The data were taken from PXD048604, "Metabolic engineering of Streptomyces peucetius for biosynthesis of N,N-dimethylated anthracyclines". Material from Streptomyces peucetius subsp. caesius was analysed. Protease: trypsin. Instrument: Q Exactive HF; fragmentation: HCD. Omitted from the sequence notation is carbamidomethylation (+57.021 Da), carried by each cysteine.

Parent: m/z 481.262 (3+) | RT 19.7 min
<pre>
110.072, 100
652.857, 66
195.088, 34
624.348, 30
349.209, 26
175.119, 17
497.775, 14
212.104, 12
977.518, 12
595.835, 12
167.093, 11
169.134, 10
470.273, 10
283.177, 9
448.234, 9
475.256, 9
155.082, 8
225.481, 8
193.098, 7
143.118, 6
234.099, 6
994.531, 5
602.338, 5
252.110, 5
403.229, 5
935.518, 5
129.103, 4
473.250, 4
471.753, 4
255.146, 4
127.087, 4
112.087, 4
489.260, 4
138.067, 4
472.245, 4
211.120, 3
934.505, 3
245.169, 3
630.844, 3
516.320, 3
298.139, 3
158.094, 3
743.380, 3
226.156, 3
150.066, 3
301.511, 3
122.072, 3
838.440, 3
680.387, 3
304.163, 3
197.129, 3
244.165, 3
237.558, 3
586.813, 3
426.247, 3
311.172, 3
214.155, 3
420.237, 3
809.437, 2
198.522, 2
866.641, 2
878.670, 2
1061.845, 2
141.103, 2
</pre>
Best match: HGGPVPAEARPTPR [near certain, 99%]
Formula: C62H100N22O18
Calculated monoisotopic mass: 1440.7586 Da
Share of listed intensity explained: 76%
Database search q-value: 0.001
Observed mass: 1440.764 Da
Specificity: one end was not made by the enzyme
Order taken from the database: P4-V5, P6-E8, A9-R10, P11-P13
Ion assignments:
<pre>
110.072, 100 immonium H
652.857, 66 y13(2+)
195.088, 34 b2
624.348, 30 y12(2+)
349.209, 26 y6(2+)
175.119, 17 y1
497.775, 14 y9(2+)
212.104, 12 int. GGP
977.518, 12 y9-NH3
595.835, 12 y11(2+)
167.093, 11 a2
169.134, 10 int. PV-CO
470.273, 10 y4
283.177, 9 unknown
448.234, 9 b5
475.256, 9 parent-H2O(3+)
155.082, 8 int. GP
225.481, 8 unknown
193.098, 7 unknown
143.118, 6 unknown
234.099, 6 b3-H2O
994.531, 5 unknown
602.338, 5 unknown
252.110, 5 b3
403.229, 5 unknown
935.518, 5 unknown
129.103, 4 unknown
473.250, 4 unknown
471.753, 4 unknown
255.146, 4 y2-NH3
127.087, 4 int. GP-CO
112.087, 4 immonium R-NH3
489.260, 4 y9-NH3(2+)
138.067, 4 unknown
472.245, 4 unknown
211.120, 3 unknown
934.505, 3 unknown
245.169, 3 unknown
630.844, 3 unknown
516.320, 3 unknown
298.139, 3 int. PAE
158.094, 3 y1-NH3
743.380, 3 unknown
226.156, 3 unknown
150.066, 3 unknown
301.511, 3 unknown
122.072, 3 unknown
838.440, 3 unknown
680.387, 3 y6-NH3
304.163, 3 unknown
197.129, 3 int. PV
244.165, 3 unknown
237.558, 3 unknown
586.813, 3 unknown
426.247, 3 int. ARPT
311.172, 3 int. GGPV
214.155, 3 unknown
420.237, 3 a5
809.437, 2 unknown
198.522, 2 unknown
866.641, 2 unknown
878.670, 2 unknown
1061.845, 2 unknown
141.103, 2 unknown
</pre>